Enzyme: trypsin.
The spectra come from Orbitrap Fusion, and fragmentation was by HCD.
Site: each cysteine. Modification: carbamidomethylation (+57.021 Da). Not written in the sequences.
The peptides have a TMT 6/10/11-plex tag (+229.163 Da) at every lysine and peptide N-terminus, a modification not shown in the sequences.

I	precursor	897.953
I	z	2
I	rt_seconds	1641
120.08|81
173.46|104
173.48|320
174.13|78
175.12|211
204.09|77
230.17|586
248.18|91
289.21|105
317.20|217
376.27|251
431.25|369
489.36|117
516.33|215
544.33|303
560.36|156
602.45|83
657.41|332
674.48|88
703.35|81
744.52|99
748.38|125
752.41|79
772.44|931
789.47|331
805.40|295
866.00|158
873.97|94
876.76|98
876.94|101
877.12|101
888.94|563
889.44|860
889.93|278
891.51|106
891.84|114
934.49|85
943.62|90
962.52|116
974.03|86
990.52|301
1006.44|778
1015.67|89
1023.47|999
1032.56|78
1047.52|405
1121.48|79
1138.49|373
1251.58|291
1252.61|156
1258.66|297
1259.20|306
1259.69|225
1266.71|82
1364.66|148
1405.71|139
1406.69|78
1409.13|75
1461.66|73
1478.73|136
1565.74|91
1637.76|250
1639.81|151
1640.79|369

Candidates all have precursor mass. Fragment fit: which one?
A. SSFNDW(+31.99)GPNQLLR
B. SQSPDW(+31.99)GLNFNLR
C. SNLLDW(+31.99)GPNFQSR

C

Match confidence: 0.90
Matched peaks: [(175.12, "y_1"), (748.38, "y_6"), (805.40, "y_7"), (1023.47, "y_8"), (1138.49, "y_9"), (1251.58, "y_10"), (1364.66, "y_11"), (317.20, "b_1"), (431.25, "b_2"), (544.33, "b_3"), (657.41, "b_4"), (772.44, "b_5"), (990.52, "b_6"), (1047.52, "b_7"), (1006.44, "y_8-NH3"), (1121.48, "y_9-NH3"), (289.21, "a_1"), (516.33, "a_3"), (962.52, "a_6"), (888.94, "precursor-H2O^2"), (889.44, "precursor-NH3^2"), (120.08, "Imm-F"), (230.17, "whole tag")]